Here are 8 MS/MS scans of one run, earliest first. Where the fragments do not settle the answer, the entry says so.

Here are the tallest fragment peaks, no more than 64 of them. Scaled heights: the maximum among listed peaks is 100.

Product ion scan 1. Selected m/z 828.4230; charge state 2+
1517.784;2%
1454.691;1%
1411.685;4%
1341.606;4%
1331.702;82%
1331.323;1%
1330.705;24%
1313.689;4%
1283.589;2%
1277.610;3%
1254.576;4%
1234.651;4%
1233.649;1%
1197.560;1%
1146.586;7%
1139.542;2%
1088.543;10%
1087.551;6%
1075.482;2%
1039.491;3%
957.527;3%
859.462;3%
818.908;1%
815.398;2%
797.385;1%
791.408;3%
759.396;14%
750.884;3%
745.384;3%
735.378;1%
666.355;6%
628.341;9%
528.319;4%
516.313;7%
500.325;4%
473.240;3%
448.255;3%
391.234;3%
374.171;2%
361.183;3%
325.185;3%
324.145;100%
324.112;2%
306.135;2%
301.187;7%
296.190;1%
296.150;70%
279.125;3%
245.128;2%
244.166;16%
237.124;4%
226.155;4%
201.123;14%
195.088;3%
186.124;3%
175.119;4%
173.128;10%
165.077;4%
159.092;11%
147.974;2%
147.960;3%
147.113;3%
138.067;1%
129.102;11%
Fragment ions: y1 +K = 147.113 | y2 +P = 244.166 | y8 = 859.462 | y11 +FEV = 1234.651 | y12 +P = 1331.702 | y12²⁺ = 666.355 | y13 +W = 1517.784 | y13²⁺ = 759.396 | b2 +HW = 324.145 | b9 = 1139.542 | b11 +SG = 1283.589 | b12 +K = 1411.685 | y1-H2O = 129.102 | y12-H2O = 1313.689 | y13-NH3²⁺ = 750.884 | b2-H2O = 306.135 | a2 = 296.150 | W immonium = 159.092
Ranked matches: {"HWPFEVLN(deam)DSGKPK with an M+1 precursor": "85%", "HWPFEVLNDSGKPK with an M+2 precursor": "5%"}
Cleavages seen: 8 of 13
Protein: Heat shock 70 kDa protein cognate 4 (PSYICH_LOCUS11085, A0A9P0D3D0)
Species: Psylliodes chrysocephalus
Precursor neutral mass: 1654.831 Da (M+1 peak)
Order not shown by the fragments: F4-V6, L7-D9, S10-G11

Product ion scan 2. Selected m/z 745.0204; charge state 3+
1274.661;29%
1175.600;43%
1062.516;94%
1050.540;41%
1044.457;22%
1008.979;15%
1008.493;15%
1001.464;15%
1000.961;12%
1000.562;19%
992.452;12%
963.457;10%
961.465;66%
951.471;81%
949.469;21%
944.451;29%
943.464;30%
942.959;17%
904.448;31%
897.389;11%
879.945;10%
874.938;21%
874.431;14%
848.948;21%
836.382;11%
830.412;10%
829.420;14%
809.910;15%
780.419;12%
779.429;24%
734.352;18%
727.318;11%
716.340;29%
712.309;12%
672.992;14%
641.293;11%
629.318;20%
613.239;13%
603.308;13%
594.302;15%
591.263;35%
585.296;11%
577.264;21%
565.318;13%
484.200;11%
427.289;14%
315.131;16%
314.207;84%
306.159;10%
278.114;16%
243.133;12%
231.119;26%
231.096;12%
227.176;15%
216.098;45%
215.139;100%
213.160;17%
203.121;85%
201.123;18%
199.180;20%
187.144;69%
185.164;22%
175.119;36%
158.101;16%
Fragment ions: y1 +R = 175.119 | y6 = 779.429 | y8 +GD = 951.471 | y9 +V = 1050.540 | y10²⁺ +H = 594.302 | y14²⁺ = 809.910 | y15²⁺ +E = 874.431 | y16²⁺ +H = 942.959 | b2 +SQ = 216.098 | b4 +MH = 484.200 | b5 +E = 613.239 | b6 +V = 712.309 | b8 +GQ = 897.389 | b9 +F = 1044.457 | b10²⁺ +H = 591.263 | y10-H2O²⁺ = 585.296 | y15²⁺ 13C = 874.938 | y16²⁺ 13C = 943.464
Ranked matches: {"SQMHEVGQFHVGDMINVFR with an M+2 precursor": "99%"}
Cleavages seen: 11 of 18
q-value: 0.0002
Protein: DNA damage-binding protein 1 (PSYICH_LOCUS14499, A0A9P0GG15)
Species: Psylliodes chrysocephalus
Precursor neutral mass: 2232.039 Da (M+2 peak)
Order not shown by the fragments: S1-Q2, G7-Q8, G12-D13, M14-F18

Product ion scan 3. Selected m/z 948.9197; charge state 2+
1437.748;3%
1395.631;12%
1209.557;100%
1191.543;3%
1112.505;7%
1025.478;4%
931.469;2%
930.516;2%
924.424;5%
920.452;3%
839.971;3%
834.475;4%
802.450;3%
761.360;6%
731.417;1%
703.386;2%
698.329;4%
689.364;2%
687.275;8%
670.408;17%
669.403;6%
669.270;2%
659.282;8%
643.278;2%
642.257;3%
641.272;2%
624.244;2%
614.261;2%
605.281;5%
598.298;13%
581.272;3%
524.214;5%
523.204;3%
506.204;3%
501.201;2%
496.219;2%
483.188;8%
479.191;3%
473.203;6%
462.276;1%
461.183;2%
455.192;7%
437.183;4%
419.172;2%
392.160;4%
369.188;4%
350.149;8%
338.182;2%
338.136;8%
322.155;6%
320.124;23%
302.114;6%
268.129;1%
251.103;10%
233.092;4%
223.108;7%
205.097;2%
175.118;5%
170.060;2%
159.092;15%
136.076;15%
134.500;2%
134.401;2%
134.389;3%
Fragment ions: y1 +R = 175.118 | y2 +Y = 338.182 | y4 +PY = 598.298 | y5 +Y = 761.360 | y6 +Y = 924.424 | y7 +T = 1025.478 | y8 +S = 1112.505 | y9 +P = 1209.557 | y9²⁺ = 605.281 | y10 +W = 1395.631 | y10²⁺ = 698.329 | b2 +YS = 251.103 | b3 +S = 338.136 | b4 +Y = 501.201 | b5 +W = 687.275 | y4-NH3 = 581.272 | y9-H2O = 1191.543 | b2-H2O = 233.092 | b3-H2O = 320.124 | b4-H2O = 483.188 | b5-H2O = 669.270 | a2 = 223.108 | a4 = 473.203 | a5 = 659.282 | int YW-CO = 322.155 | int YW = 350.149 | int SYW-H2O = 419.172 | int SYW = 437.183 | int SSYW = 524.214 | Y immonium = 136.076 | W immonium = 159.092
Ranked matches: {"YSSYWPSTYYPYYR with an M+1 precursor": "99%"}
Cleavages seen: 11 of 13
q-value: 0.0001
Protein: Uncharacterized protein (PSYICH_LOCUS8518, A0A9P0GG61)
Species: Psylliodes chrysocephalus
Precursor neutral mass: 1895.825 Da (M+1 peak)
Order not shown by the fragments: Y1-S2, P11-Y12

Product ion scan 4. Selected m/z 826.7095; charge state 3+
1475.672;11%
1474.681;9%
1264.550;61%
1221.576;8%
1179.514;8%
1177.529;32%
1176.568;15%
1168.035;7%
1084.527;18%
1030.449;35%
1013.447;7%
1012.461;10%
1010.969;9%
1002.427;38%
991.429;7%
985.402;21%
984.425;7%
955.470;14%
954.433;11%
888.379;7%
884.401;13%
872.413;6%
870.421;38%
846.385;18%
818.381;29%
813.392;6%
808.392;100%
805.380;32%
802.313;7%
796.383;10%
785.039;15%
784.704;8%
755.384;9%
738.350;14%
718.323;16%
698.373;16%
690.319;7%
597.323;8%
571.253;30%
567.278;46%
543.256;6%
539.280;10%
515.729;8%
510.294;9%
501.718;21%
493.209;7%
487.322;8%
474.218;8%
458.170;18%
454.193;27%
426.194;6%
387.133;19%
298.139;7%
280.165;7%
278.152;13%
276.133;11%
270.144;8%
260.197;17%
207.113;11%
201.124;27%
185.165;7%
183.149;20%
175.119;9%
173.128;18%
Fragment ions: y2 +IK = 260.197 | y4 +SY = 510.294 | y5 +S = 597.323 | y6 +T = 698.373 | y7 +D = 813.392 | y8 +G = 870.421 | y9 +C(cam) = 1030.449 | y9²⁺ = 515.729 | y10 +F = 1177.529 | y11 +S = 1264.550 | y13 +PI = 1474.681 | b2 +VT = 201.124 | b5 +SAD = 474.218 | b8 +WNN = 888.379 | b9 +N = 1002.427 | y7-NH3 = 796.383 | b3-H2O = 270.144 | b9-H2O = 984.425 | b9-NH3 = 985.402 | a2 = 173.128 | y13 13C = 1475.672
Ranked matches: {"VTSADWNNNPISFC(cam)GDTSSYIK with an M+2 precursor": "99%"}
Cleavages seen: 13 of 21
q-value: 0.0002
Protein: Uncharacterized protein (PSYICH_LOCUS12801, A0A9P0CYG8)
Species: Psylliodes chrysocephalus
Precursor neutral mass: 2477.107 Da (M+2 peak)
Order not shown by the fragments: V1-T2, S3-D5, W6-N8, P10-I11, S19-Y20, I21-K22

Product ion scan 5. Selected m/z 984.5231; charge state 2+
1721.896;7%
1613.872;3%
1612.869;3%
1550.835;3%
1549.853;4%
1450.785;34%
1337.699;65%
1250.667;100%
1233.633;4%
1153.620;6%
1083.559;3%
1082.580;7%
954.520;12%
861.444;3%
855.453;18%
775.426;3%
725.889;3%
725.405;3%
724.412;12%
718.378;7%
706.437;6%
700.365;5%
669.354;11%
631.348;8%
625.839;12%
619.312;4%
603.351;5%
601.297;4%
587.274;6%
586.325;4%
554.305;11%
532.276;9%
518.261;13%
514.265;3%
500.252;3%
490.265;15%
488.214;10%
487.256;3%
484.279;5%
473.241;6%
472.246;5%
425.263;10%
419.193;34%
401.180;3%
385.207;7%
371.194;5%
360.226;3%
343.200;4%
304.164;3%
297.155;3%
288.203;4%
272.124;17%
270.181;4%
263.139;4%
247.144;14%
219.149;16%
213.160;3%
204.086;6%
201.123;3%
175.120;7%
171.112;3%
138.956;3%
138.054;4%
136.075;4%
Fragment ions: y1 +R = 175.120 | y2 +L = 288.203 | y3 +H = 425.263 | y4 +E = 554.305 | y6 +GI = 724.412 | y7 +M = 855.453 | y8 +V = 954.520 | y9 +Q = 1082.580 | y10 +A = 1153.620 | y11 +P = 1250.667 | y11²⁺ = 625.839 | y12 +S = 1337.699 | y12²⁺ = 669.354 | y13 +L = 1450.785 | y13²⁺ = 725.889 | y14 +V = 1549.853 | y14²⁺ = 775.426 | y16 +GD = 1721.896 | b2 +FV = 247.144 | b3 +G = 304.164 | b4 +D = 419.193 | b5 +V = 518.261 | b6 +L = 631.348 | b7 +S = 718.378 | y11-NH3 = 1233.633 | b4-H2O = 401.180 | b5-H2O = 500.252 | b7-H2O = 700.365 | a2 = 219.149 | a5 = 490.265 | a6 = 603.351 | int GI = 171.112 | int LS = 201.123 | int VL = 213.160 | int VGD = 272.124 | int PAQ = 297.155 | int VGDV = 371.194 | int GDVL = 385.207
Ranked matches: {"FVGDVLSPAQVMGIEHLR": "99%"}
Precursor mass error: +0.9 ppm
Cleavages seen: 15 of 17
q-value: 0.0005
Protein: Malic enzyme (PSYICH_LOCUS2611, A0A9P0CCI7)
Species: Psylliodes chrysocephalus
Precursor neutral mass: 1967.032 Da
Order not shown by the fragments: F1-V2, G13-I14

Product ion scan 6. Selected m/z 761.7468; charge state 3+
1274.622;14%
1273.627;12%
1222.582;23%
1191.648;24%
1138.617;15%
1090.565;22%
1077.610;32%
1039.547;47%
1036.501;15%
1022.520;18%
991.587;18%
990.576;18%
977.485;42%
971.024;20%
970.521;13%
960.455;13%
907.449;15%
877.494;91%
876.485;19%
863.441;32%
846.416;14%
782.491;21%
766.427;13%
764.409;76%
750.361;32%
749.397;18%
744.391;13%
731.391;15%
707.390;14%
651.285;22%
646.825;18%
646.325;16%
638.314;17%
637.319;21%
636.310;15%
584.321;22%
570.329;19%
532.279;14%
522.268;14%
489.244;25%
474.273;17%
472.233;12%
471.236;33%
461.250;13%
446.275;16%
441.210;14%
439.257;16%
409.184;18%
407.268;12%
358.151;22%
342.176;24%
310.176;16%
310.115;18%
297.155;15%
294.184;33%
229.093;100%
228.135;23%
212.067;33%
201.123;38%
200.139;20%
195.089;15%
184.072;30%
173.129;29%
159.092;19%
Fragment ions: y2 +FK = 294.184 | y3 +I = 407.268 | y4 +Y = 570.329 | y5 +H = 707.390 | y6 +G = 764.409 | y7 +L = 877.494 | y7²⁺ = 439.257 | y8 +I = 990.576 | y9 +S = 1077.610 | y10 +N = 1191.648 | y13²⁺ +INI = 766.427 | y17²⁺ = 970.521 | b2 +NN = 229.093 | b3 +I = 342.176 | b6 +DGH = 651.285 | b7 +V = 750.361 | b8 +I = 863.441 | b9 +N = 977.485 | b9²⁺ = 489.244 | b10 +I = 1090.565 | b12²⁺ +NS = 646.325 | b2-NH3 = 212.067 | b8-NH3 = 846.416 | b9-NH3 = 960.455 | b12-H2O = 1273.627 | b12-NH3 = 1274.622 | b12-H2O²⁺ = 637.319 | int SI-CO = 173.129 | int GH = 195.089 | int NI-CO = 200.139 | int SI = 201.123 | int NI = 228.135 | int DGH = 310.115 | int GHY = 358.151 | int DGHV = 409.184 | int LGHY = 471.236 | b12²⁺ 13C = 646.825 | y17²⁺ 13C = 971.024 | y8 13C = 991.587
Ranked matches: {"NNIDGHVININSILGHYIFK with an M+2 precursor": "99%"}
Cleavages seen: 15 of 19
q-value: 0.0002
Protein: Farnesol dehydrogenase-like (PSYICH_LOCUS7522, A0A9P0CMN1)
Species: Psylliodes chrysocephalus
Precursor neutral mass: 2282.219 Da (M+2 peak)
Order not shown by the fragments: D4-H6, F19-K20

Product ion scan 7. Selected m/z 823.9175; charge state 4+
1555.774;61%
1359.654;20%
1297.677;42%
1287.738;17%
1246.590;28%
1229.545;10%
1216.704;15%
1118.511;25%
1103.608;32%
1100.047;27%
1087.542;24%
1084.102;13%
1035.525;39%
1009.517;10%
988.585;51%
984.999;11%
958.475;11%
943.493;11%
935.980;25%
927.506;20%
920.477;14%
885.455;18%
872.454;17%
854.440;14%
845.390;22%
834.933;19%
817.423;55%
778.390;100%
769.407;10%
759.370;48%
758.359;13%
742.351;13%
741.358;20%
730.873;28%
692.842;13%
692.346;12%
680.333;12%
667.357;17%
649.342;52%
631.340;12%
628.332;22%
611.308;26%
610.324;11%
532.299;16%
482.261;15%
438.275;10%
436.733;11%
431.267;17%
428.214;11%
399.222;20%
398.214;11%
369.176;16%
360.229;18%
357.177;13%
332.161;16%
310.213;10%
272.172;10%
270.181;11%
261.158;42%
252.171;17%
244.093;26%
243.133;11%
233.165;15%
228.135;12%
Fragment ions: y2 +NK = 261.158 | y3 +H = 398.214 | y6 +SC(cam)L = 758.359 | y7 +S = 845.390 | y8 +L = 958.475 | y9 +C(cam) = 1118.511 | y11 +LQ = 1359.654 | y11²⁺ = 680.333 | y13 +PV = 1555.774 | y13²⁺ = 778.390 | y14²⁺ +L = 834.933 | y15²⁺ +T = 885.455 | y16²⁺ +T = 935.980 | y17²⁺ +F = 1009.517 | b2 +QV = 228.135 | b6 = 628.332 | b7 +M = 759.370 | b8 +I = 872.454 | b9 +A = 943.493 | y10-NH3 = 1229.545 | b4-NH3 = 369.176 | b5-NH3 = 482.261 | b6-H2O = 610.324 | b6-NH3 = 611.308 | b7-H2O = 741.358 | b7-NH3 = 742.351 | b8-H2O = 854.440 | int LE = 243.133 | int EN = 244.093 | int LPV = 310.213 | int PVLQ = 438.275
Ranked matches: {"QVTGLEMIASENFTTLPVLQC(cam)LSSC(cam)LHNK with an M+2 precursor": "85%"}
Cleavages seen: 17 of 28
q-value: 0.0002
Protein: Serine hydroxymethyltransferase (PSYICH_LOCUS1901, A0A9P0CFD9)
Species: Psylliodes chrysocephalus
Precursor neutral mass: 3291.641 Da (M+2 peak)
Order not shown by the fragments: Q1-V2, T3-E6, S10-N12, P17-V18, L19-Q20, S24-L26, N28-K29

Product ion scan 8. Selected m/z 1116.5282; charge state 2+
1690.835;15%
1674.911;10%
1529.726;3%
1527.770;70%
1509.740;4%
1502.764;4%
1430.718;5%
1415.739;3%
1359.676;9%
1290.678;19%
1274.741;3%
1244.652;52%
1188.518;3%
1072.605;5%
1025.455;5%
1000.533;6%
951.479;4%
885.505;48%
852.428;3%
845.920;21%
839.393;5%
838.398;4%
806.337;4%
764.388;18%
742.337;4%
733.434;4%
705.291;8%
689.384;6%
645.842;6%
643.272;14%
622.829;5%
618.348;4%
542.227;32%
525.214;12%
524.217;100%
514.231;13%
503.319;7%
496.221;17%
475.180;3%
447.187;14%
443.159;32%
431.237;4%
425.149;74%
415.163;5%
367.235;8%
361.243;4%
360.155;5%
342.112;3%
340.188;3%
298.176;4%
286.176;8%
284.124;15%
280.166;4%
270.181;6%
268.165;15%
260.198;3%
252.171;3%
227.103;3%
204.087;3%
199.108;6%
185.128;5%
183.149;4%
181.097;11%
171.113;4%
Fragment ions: y2 +LK = 260.198 | y3 +T = 361.243 | y5 +AA = 503.319 | y6 +D = 618.348 | y7 +A = 689.384 | y9 +PV = 885.505 | y10 +D = 1000.533 | y12 +PF = 1244.652 | y12²⁺ = 622.829 | y13 +D = 1359.676 | y14 +A = 1430.718 | y15 +P = 1527.770 | y15²⁺ = 764.388 | y16 +Y = 1690.835 | y16²⁺ = 845.920 | b3 +C(pyrocam)TP = 342.112 | b4 +T = 443.159 | b5 +V = 542.227 | b6 +Y = 705.291 | b4-H2O = 425.149 | b5-H2O = 524.217 | a4 = 415.163 | a5 = 514.231 | int VA = 171.113 | int TP-H2O = 181.097 | int TP = 199.108 | int PVA = 268.165 | int PTV-H2O = 280.166 | int PAD = 284.124 | int ATL = 286.176 | int PTV = 298.176 | int DPF = 360.155 | int YPAD = 447.187 | int DPFD = 475.180 | int PADPFD = 643.272
Ranked matches: {"C(pyrocam)TPTVYPADPFDPVADAATLK": "70%"}
Precursor neutral mass: 2231.042 Da

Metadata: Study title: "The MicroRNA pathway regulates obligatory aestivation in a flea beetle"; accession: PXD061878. The sample was prepared from Psylliodes chrysocephalus. Sample details: material: whole body, adult females (pool of 4). Proteolysis was carried out with trypsin. Fragmentation: HCD; instrument: Q Exactive.